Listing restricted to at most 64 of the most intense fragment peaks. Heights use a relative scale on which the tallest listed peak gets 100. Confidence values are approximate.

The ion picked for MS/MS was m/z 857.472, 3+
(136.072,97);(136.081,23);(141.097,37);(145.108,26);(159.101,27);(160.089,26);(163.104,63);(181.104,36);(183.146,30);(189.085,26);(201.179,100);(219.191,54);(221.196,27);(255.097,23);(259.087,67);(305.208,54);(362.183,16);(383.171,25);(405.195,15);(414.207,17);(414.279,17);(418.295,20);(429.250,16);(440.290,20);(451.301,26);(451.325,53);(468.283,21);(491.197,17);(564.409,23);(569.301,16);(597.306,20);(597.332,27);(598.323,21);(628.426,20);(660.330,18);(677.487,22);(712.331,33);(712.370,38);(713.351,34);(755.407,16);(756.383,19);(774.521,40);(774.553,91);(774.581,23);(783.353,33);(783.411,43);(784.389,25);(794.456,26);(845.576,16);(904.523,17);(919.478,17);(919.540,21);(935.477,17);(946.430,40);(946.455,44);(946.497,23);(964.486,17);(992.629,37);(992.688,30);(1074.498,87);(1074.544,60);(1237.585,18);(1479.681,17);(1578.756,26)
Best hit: [iTRAQ8plex]-YEDAYQYQNVFAPLIK[iTRAQ8plex] [0.99]
Formula: C107[13C]14H180N26[15N]2O33
Monoisotopic mass: 2569.3678 Da
Backbone bonds with an ion: 12 of 15
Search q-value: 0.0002
Taxon: Arachis hypogaea
Neutral mass: 2569.394 Da
Assignments: 774.553 y4, 1074.498 b6, 451.325 y1, 946.455 b5, 597.332 b2, 1578.756 b10, 564.409 y2, 677.487 y3, 468.283 b1, 440.290 a1, 1237.585 b7, 1479.681 b9, 845.576 y5

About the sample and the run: Biological source: Arachis hypogaea. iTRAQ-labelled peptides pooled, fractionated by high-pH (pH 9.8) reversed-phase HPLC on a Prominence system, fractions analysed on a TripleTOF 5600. The sample: run type: fraction series; material: shell; extract: high-pH reversed-phase peptide fraction; itraq channels: mixed treatment conditions. The protease here was trypsin. The measurements were made on TripleTOF 5600.